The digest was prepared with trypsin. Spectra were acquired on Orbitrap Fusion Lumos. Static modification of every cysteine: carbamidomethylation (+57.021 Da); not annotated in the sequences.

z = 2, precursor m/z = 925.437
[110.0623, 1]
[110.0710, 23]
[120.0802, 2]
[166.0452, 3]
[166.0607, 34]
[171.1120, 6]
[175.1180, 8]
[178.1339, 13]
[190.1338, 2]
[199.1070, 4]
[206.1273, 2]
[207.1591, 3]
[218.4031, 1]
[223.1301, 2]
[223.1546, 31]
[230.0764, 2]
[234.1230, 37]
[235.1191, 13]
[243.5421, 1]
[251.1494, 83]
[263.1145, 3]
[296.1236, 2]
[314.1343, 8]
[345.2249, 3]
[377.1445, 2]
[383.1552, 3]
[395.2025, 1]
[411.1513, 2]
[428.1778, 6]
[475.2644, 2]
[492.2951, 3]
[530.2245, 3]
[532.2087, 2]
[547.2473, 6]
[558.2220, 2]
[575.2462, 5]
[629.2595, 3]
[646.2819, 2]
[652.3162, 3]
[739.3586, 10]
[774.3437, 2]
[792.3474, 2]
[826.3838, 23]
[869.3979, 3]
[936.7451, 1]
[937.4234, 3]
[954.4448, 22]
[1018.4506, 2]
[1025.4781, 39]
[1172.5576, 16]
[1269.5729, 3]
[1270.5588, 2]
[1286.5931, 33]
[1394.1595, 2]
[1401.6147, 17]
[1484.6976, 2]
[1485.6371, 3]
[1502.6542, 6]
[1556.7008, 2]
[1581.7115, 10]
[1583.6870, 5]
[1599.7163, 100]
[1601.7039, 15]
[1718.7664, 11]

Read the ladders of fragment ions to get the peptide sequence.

Precursor (2+) at m/z 925.437: neutral mass 1848.859 Da.

y series, read from the C-terminus, beginning at water plus a proton (19.018):
y1 175.1180: +156.1002 = R
y3 345.2249: +170.1069 = maybe A + V, or G + L/I; order not shown
y4 492.2951: +147.0702 = F
y5 652.3162: +160.0211 = C(+57.02)
y6 739.3586: +87.0424 = S
y7 826.3838: +87.0252 = S
y8 954.4448: +128.0610 = Q
y9 1025.4781: +71.0333 = A
y10 1172.5576: +147.0795 = F
y11 1286.5931: +114.0355 = N
y12 1401.6147: +115.0216 = D
y13 1502.6542: +101.0395 = T
y14 1599.7163: +97.0621 = P
Going from the last y ion to the whole peptide (MH+): 250.15 = maybe H + L/I; order not shown

These singly charged ions give only part of the sequence: {250.15}PTDNFAQSSCF{170.1069}R.

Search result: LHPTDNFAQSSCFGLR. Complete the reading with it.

Gap 250.15 -> LH (250.143)
Gap 170.1069 -> GL (170.106)
Total: 1848.858 Da calculated, 1848.859 Da from the precursor.

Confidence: 0.99
Marked peaks:
y(14) 1599.7163
b(2) 251.1494
y(9) 1025.4781
y(11) 1286.5931
a(2) 223.1546
immonium H 110.0710
y(7) 826.3838
y(8) 954.4448
y(12) 1401.6147
y(10) 1172.5576
HP internal 235.1191
y(15)-H2O 1718.7664
y(14)-H2O 1581.7115
y(6) 739.3586
PTD internal 314.1343
y(1) 175.1180
PTDN internal 428.1778
GL internal 171.1120
y(13) 1502.6542
b(10)-H2O++ 547.2473
PTDNF internal 575.2462
PT internal 199.1070
y(4) 492.2951
y(5) 652.3162
y(3) 345.2249
y(11)-NH3 1269.5729
y(8)-NH3 937.4234
y(13)-NH3 1485.6371
PTD-H2O internal 296.1236
PTDNFA internal 646.2819
DNF internal 377.1445
DN internal 230.0764
y(4)-NH3 475.2644
immonium F 120.0802